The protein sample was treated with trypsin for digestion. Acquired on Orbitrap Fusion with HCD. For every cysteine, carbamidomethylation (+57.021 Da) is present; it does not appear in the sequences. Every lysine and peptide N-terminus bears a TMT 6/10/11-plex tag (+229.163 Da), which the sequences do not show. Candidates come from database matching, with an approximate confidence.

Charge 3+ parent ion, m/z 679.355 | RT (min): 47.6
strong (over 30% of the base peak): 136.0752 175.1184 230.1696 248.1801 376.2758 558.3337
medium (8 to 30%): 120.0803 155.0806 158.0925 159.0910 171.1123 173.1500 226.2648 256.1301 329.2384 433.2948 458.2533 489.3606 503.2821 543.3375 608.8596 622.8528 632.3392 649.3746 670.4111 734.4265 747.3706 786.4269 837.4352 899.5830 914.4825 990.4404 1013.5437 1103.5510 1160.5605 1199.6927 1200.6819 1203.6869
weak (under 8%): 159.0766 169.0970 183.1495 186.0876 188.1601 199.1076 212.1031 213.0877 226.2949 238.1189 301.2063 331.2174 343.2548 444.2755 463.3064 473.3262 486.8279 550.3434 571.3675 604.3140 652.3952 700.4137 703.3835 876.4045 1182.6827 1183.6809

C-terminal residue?
K, that is, lysine.

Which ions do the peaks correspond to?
[(376.2758, "y1"), (433.2948, "y2"), (649.3746, "y4"), (837.4352, "y6"), (329.2384, "b1"), (786.4269, "b5"), (914.4825, "b7"), (1013.5437, "b8"), (632.3392, "y4-17"), (159.0910, "Imm-W"), (230.1696, "tag ion")]

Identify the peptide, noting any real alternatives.
VQEAEAGVWGMSEGK
Conf.: 0.99
Other candidates: none close

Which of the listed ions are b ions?
b1, b5, b7 and b8.